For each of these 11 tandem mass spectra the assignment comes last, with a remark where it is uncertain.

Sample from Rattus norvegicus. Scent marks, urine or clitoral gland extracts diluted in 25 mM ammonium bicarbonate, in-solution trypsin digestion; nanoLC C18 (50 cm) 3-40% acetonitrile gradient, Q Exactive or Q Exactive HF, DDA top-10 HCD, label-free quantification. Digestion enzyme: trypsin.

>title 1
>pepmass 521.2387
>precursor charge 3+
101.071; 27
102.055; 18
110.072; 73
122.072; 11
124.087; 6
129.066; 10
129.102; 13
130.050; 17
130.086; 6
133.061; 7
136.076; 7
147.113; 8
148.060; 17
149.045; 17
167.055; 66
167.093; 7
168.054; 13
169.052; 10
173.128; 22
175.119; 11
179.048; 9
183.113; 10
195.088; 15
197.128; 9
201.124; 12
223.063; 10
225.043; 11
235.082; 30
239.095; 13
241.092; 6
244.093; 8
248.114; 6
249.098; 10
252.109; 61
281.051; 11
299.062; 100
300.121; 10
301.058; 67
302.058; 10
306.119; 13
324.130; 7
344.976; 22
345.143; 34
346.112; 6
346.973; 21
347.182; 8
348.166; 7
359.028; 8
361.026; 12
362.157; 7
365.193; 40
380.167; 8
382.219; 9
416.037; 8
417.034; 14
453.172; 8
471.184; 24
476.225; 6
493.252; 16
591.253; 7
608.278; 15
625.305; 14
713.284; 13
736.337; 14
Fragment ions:
101.071,immonium Q
102.055,immonium E
110.072,immonium H
130.050,y1-H2O+
148.060,y1+
235.082,b2-NH3+
252.109,b2+
300.121,y5++
306.119,HGE-H2O internal
324.130,HGE internal
347.182,b3-H2O+
348.166,b3-NH3+
365.193,b3+
380.167,NQH internal
453.172,y4-H2O+
471.184,y4+
476.225,b4-NH3+
493.252,b4+
591.253,b5-NH3+
608.278,b5+
713.284,y6+
736.337,b6+
Best hit: NHLQDQLNQHGEE
Probability correct: 0.99
Molecular formula: C63H96N22O25 | Monoisotopic mass: 1560.6917 Da | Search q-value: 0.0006 | Protein: Lipoprotein(a) like 2, pseudogene (Lpal2, D3ZVB6) | Location: 59-71

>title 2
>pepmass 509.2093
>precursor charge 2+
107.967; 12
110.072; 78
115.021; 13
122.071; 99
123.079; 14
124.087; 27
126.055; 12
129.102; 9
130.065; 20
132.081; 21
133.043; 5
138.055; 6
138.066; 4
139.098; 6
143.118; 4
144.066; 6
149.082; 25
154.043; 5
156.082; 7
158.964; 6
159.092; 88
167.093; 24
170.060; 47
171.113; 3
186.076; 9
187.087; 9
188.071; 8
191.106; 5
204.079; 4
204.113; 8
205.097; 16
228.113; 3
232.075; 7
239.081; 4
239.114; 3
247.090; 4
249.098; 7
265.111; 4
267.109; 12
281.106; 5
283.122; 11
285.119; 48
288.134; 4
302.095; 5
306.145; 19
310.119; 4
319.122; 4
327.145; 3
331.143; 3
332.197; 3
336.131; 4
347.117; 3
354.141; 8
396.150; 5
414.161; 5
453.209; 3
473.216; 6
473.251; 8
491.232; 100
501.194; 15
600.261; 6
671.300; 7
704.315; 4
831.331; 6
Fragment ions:
110.072,immonium H
133.043,immonium C(cam)
159.092,immonium W
267.109,y2-H2O+
285.119,y2+
319.122,a2+
327.145,y6-H2O++
331.143,C[Carbamidomethyl]AV internal
336.131,SEH-H2O internal
347.117,b2+
354.141,SEH internal
396.150,y3-H2O+
414.161,y3+
453.209,VSEH internal
501.194,y4+
600.261,y5+
671.300,y6+
831.331,y7+
Best hit: WC[Carbamidomethyl]AVSEHE
Probability correct: 0.95
Molecular formula: C43H60N12O15S | Monoisotopic mass: 1016.4022 Da | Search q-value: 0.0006

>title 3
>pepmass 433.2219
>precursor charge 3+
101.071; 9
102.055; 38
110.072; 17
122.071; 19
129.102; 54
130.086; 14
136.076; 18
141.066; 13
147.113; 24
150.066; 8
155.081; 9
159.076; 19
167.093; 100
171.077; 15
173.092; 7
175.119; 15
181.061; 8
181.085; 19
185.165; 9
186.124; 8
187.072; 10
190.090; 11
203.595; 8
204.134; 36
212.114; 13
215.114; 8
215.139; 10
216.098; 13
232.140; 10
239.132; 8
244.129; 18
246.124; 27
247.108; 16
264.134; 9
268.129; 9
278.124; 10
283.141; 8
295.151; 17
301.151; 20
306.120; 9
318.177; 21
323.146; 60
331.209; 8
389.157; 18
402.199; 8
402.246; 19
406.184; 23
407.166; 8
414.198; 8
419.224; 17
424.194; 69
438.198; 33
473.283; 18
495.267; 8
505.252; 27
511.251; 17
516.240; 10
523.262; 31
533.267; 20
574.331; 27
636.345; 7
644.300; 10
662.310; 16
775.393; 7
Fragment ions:
101.071,immonium Q
102.055,immonium E
110.072,immonium H
129.102,y1-H2O+
130.086,y1-NH3+
147.113,y1+
167.093,a1+
186.124,y2-H2O+
203.595,b3-H2O++
204.134,y2+
216.098,NT internal
295.151,a2+
301.151,y3-NH3+
306.120,b2-NH3+
318.177,y3+
323.146,b2+
402.199,y4-NH3+
406.184,b3-H2O+
407.166,b3-NH3+
419.224,y4+
424.194,b3+
495.267,a4+
505.252,b4-H2O+
516.240,y5-NH3+
523.262,b4+
533.267,y5+
636.345,b5+
644.300,y6-H2O+
662.310,y6+
775.393,y7+
Best hit: [Carbamidomethyl]-HQTVLENTNGK
Probability correct: 0.55
Close rivals: H[Carbamidomethyl]QTVLENTNGK, probability 0.15

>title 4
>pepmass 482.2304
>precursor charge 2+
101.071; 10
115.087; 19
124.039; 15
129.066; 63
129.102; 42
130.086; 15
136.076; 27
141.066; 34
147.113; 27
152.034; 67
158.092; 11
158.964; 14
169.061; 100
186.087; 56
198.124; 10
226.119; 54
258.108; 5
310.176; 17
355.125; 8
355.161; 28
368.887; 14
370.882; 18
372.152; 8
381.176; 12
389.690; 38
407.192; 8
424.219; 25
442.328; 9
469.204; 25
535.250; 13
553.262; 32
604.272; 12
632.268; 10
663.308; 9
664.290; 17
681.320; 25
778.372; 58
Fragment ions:
101.071,immonium Q
129.102,y1-H2O+
130.086,y1-NH3+
136.076,immonium Y
147.113,y1+
158.092,a2+
169.061,b2-NH3+
186.087,b2+
198.124,QP-CO internal
226.119,QP internal
258.108,QE internal
310.176,y2+
355.161,PQE internal
372.152,QEN internal
381.176,y6-NH3++
389.690,y6++
407.192,y3-NH3+
424.219,y3+
469.204,PQEN internal
535.250,y4-H2O+
553.262,y4+
632.268,PQENY internal
663.308,y5-H2O+
664.290,y5-NH3+
681.320,y5+
778.372,y6+
Best hit: GQPQENYK
Probability correct: 0.99
Molecular formula: C41H62N12O15 | Monoisotopic mass: 962.4458 Da | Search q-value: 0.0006

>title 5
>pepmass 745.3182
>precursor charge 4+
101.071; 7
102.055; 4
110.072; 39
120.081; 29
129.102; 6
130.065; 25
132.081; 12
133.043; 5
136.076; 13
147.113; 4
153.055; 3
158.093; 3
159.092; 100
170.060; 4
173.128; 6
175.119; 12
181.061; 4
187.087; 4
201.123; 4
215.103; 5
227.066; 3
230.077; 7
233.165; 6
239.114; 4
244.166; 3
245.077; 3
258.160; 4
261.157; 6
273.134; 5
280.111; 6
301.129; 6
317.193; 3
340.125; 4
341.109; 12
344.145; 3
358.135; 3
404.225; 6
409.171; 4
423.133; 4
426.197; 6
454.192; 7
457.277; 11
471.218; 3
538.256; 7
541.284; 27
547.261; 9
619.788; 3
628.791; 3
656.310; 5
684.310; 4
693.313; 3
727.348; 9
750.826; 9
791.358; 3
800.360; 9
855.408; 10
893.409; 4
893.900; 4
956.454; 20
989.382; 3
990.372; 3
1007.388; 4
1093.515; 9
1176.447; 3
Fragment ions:
101.071,a1+
102.055,immonium E
110.072,immonium H
120.081,immonium F
133.043,immonium C(cam)
136.076,immonium Y
158.093,y1-NH3+
159.092,immonium W
175.119,y1+
215.103,VD internal
227.066,b2-NH3+
230.077,N[Deamidated]N internal
239.114,HT internal
245.077,DE internal
273.134,NW-CO internal
301.129,NW internal
317.193,y3+
340.125,b3-H2O+
341.109,b3-NH3+
344.145,VDE internal
358.135,b3+
404.225,y4+
423.133,C[Carbamidomethyl]FD internal
454.192,b4-NH3+
471.218,b4+
538.256,y10-H2O++
541.284,y5+
547.261,y10++
619.788,y11-H2O++
628.791,y11++
656.310,y6+
684.310,y12-H2O++
693.313,y12++
727.348,y7+
750.826,y13++
791.358,y14-H2O++
800.360,y14++
855.408,y8+
956.454,y9+
989.382,b8-H2O+
1007.388,b8+
1093.515,y10+
1176.447,b9-NH3+
Best hit: QN[Deamidated]NIC[Carbamidomethyl]FDNWWVDEYHTQADHSAAR
Probability correct: 0.85
Close rivals: QNN[Deamidated]IC[Carbamidomethyl]FDNWWVDEYHTQADHSAAR, probability 0.10
Molecular formula: C129H176N38O43S | Monoisotopic mass: 2977.2474 Da | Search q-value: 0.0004

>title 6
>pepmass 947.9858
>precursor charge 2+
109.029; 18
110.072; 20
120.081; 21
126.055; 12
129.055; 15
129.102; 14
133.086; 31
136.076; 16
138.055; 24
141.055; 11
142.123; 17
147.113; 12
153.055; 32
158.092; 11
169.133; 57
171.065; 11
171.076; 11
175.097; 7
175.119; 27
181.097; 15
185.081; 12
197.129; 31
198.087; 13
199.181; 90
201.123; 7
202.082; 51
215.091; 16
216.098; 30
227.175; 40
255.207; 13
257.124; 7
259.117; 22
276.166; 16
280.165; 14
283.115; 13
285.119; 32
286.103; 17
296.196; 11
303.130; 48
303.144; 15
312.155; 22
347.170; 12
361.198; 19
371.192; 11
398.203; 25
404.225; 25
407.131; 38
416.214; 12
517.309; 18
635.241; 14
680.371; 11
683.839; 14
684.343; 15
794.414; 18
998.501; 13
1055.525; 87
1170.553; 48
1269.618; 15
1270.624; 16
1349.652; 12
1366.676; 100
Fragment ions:
120.081,immonium F
136.076,immonium Y
158.092,y1-NH3+
169.133,PV-CO internal
175.119,y1+
197.129,PV internal
198.087,NT-H2O internal
199.181,a2+
201.123,IS internal
202.082,SN internal
216.098,NT internal
227.175,b2+
276.166,y2+
285.119,SNT-H2O internal
296.196,b3-H2O+
303.130,SNT internal
312.155,PVD internal
404.225,y3+
416.214,ISNT internal
517.309,y4+
680.371,y5+
683.839,y12++
684.343,y12++ 13C
794.414,y6+
998.501,y8+
1055.525,y9+
1170.553,y10+
1269.618,y11+
1270.624,y11+ 13C
1349.652,y12-NH3+
1366.676,y12+
Best hit: LISNTPVDGGFNYIQTR
Probability correct: 0.99
Molecular formula: C84H131N23O27 | Monoisotopic mass: 1893.9585 Da | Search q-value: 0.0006 | Protein: Prolactin-inducible protein homolog (Pip, O70417) | Location: 72-88

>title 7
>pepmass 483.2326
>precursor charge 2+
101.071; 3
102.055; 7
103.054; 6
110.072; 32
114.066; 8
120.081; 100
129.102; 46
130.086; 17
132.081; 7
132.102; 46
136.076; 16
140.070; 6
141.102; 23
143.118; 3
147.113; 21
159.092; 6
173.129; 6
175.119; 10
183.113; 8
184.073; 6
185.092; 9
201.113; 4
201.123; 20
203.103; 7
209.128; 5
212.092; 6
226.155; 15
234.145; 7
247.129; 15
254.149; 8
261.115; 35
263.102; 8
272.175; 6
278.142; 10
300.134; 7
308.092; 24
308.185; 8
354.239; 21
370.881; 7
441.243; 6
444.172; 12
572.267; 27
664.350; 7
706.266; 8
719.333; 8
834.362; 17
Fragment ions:
120.081,immonium F
132.102,y1+
209.128,b2-NH3+
226.155,b2+
247.129,y2+
444.172,PSSGD internal
572.267,b6+
719.333,b7+
834.362,b8+
Best hit: KPSSGDFDL
Probability correct: 0.98
Molecular formula: C42H64N10O16 | Monoisotopic mass: 964.4502 Da | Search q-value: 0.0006 | Protein: Cd99 protein (Cd99, B4F7A5) | Location: 50-58

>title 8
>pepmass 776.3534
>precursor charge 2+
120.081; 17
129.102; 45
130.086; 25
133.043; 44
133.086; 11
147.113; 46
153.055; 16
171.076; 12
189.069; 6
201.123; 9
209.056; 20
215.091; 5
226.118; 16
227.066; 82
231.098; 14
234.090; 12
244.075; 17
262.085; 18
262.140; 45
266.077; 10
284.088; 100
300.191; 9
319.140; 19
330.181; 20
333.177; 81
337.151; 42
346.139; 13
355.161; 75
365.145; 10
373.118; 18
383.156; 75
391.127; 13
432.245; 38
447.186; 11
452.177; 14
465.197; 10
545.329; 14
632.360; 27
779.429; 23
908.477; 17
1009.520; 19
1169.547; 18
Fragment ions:
120.081,immonium F
129.102,y1-H2O+
130.086,y1-NH3+
133.043,immonium C(cam)
147.113,y1+
201.123,SL internal
209.056,b2-H2O+
227.066,b2+
231.098,TE internal
234.090,C[Carbamidomethyl]T-CO internal
244.075,C[Carbamidomethyl]T-H2O internal
262.085,C[Carbamidomethyl]T internal
262.140,y2+
266.077,b3-H2O+
284.088,b3+
300.191,SLV internal
333.177,y3+
355.161,a4+
365.145,b4-H2O+
373.118,C[Carbamidomethyl]TE-H2O internal
383.156,b4+
391.127,C[Carbamidomethyl]TE internal
432.245,y4+
465.197,TEFS internal
545.329,y5+
632.360,y6+
779.429,y7+
908.477,y8+
1009.520,y9+
1169.547,y10+
Best hit: EN[Ammonia-loss]GVC[Carbamidomethyl]TEFSLVADK
Probability correct: 0.75

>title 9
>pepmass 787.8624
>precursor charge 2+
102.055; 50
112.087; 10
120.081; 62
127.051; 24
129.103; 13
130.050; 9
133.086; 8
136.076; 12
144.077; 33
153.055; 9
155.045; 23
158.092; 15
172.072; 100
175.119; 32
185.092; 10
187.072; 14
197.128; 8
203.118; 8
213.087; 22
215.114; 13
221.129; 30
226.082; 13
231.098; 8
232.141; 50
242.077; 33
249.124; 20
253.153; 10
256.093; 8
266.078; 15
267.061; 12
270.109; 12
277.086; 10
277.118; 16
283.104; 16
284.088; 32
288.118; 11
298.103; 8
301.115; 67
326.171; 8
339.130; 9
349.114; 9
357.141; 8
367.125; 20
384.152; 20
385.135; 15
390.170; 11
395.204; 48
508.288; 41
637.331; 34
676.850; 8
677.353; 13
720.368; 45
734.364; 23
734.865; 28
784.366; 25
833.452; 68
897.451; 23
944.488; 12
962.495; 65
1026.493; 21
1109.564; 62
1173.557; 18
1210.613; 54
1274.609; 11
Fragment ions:
102.055,immonium E
112.087,immonium R-NH3
120.081,immonium F
136.076,immonium Y
144.077,a2+
155.045,b2-NH3+
158.092,y1-NH3+
172.072,b2+
175.119,y1+
187.072,GE internal
213.087,ET-H2O internal
215.114,y2-NH3+
221.129,TF-CO internal
231.098,ET internal
232.141,y2+
249.124,TF internal
270.109,GET-H2O internal
277.086,M[Oxidation]E internal
277.118,FQ[Deamidated] internal
283.104,b3-H2O+
284.088,b3-NH3+
288.118,GET internal
301.115,b3+
384.152,b4-H2O+
385.135,b4-NH3+
390.170,Q[Deamidated]LM[Oxidation] internal
395.204,y3+
508.288,y4+
637.331,y5+
720.368,y6-CH4SO+
784.366,y6+
833.452,y7-CH4SO+
897.451,y7+
962.495,y8-CH4SO+
1026.493,y8+
1109.564,y9-CH4SO+
1173.557,y9+
1210.613,y10-CH4SO+
1274.609,y10+
Best hit: NGETFQ[Deamidated]LM[Oxidation]ELYGR
Probability correct: 0.99
Molecular formula: C68H103N17O24S | Monoisotopic mass: 1573.7083 Da | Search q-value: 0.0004

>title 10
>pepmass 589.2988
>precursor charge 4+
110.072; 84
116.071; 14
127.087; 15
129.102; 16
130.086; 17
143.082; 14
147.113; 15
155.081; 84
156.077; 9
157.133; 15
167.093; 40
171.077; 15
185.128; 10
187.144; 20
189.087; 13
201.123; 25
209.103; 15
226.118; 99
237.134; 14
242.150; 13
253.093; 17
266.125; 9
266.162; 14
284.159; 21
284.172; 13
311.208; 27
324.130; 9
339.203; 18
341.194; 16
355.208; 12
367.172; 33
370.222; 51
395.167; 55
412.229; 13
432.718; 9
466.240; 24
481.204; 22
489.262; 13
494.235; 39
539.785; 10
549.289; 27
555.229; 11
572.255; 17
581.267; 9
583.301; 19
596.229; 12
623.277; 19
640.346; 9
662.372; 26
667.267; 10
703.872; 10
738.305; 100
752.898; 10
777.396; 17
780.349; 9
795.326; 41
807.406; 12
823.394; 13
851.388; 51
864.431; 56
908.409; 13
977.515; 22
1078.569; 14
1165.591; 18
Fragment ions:
110.072,immonium H
127.087,PG-CO internal
129.102,y1-H2O+
130.086,y1-NH3+
143.082,b2+
147.113,y1+
155.081,PG internal
157.133,AL-CO internal
171.077,ST-H2O internal
185.128,AL internal
189.087,ST internal
201.123,LS internal
209.103,AH internal
226.118,PGA internal
237.134,HV internal
242.150,GAL internal
253.093,DH internal
266.125,H[Carbamidomethyl]A internal
266.162,y2-H2O+
284.172,y2+
324.130,ADH internal
339.203,LPGA internal
355.208,y3+
367.172,a4+
395.167,b4+
432.718,y7++
466.240,a5+
481.204,DHVE internal
489.262,y8++
494.235,b5+
539.785,y9++
549.289,y4+
583.301,y10++
623.277,b6+
662.372,y5+
703.872,y13++
738.305,b7+
777.396,y6+
823.394,a8+
851.388,b8+
864.431,y7+
977.515,y8+
1078.569,y9+
1165.591,y10+
Best hit: AADHVEDLPGALSTLSDLH[Carbamidomethyl]AHK
Probability correct: 0.50
Close rivals: AADHVEDLPGALSTLSDLHAH[Carbamidomethyl]K, probability 0.25

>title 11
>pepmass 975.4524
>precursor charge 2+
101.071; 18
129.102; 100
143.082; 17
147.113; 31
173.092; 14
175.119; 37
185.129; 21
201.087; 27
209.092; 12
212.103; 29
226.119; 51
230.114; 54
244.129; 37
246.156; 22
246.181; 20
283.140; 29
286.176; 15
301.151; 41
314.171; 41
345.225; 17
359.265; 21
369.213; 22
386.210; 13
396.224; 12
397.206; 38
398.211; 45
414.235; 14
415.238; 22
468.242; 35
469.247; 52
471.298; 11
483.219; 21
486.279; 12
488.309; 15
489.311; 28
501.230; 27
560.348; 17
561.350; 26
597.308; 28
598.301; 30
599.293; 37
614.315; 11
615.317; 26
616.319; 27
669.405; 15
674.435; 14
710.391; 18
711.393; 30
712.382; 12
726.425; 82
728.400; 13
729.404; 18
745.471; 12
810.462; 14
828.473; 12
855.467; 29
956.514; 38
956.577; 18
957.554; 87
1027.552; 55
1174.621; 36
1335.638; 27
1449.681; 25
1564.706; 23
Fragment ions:
143.082,b2+
175.119,y1+
230.114,a3+
246.156,y2+
345.225,y3+
483.219,b5-H2O+
501.230,b5+
669.405,y6+
726.425,y7+
855.467,y8+
956.514,y9+
1027.552,y10+
1174.621,y11+
1449.681,y13+
1564.706,y14+
Best hit: AADKDN[Deamidated]C[Carbamidomethyl]FATEGPNLVAR
Probability correct: 0.98
Molecular formula: C81H128N24O30S | Monoisotopic mass: 1948.8949 Da | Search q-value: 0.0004 | Protein: Albumin (Alb, P02770) | Location: 585-602